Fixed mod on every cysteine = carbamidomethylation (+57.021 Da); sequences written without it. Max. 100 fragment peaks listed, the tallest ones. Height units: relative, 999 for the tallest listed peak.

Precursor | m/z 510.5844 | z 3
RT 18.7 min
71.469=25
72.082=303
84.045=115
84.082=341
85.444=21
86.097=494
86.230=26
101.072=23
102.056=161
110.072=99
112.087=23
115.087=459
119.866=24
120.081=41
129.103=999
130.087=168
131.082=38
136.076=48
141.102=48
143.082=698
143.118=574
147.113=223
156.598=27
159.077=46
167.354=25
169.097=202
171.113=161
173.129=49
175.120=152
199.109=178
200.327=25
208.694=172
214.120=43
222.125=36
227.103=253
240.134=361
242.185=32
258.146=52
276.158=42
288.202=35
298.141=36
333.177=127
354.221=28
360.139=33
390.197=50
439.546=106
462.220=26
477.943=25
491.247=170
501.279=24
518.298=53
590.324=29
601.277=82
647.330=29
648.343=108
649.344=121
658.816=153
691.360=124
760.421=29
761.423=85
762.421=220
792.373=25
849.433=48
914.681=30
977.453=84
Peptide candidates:
1. AAAPELKEEEEGEK, probability 99%
Theoretical neutral mass: 1528.7257 Da
Share of listed intensity explained: 54%
Bonds covered: 7 of 13
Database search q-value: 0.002
Protein: Neurofilament medium polypeptide (NEFM, A0ABI7YX24)
Protein positions: 515-528
Species: Felis catus
Order not fixed by the main ion series: P4-L6, K7-E10
Annotation: 84.045 imm. E-H2O, 84.082 imm. K-NH3, 86.097 imm. L/I, 102.056 imm. E, 115.087 a(2), 129.103 y(1)-H2O, 130.087 y(1)-NH3, 143.082 b(2), 147.113 y(1), 214.120 b(3), 240.134 internal-AAP, 258.146 y(2)-H2O, 276.158 y(2), 298.141 internal-APE, 333.177 y(3), 439.546 y(11)+++, 462.220 y(4), 658.816 y(11)++, 977.453 y(8)

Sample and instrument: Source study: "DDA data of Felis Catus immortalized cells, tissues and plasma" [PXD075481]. The biological source of the sample is Felis catus. Conditions of this sample: material: brain tissue; health: healthy. Protein digestion was performed with trypsin. MS2 spectra: HCD, acquired on Q Exactive HF.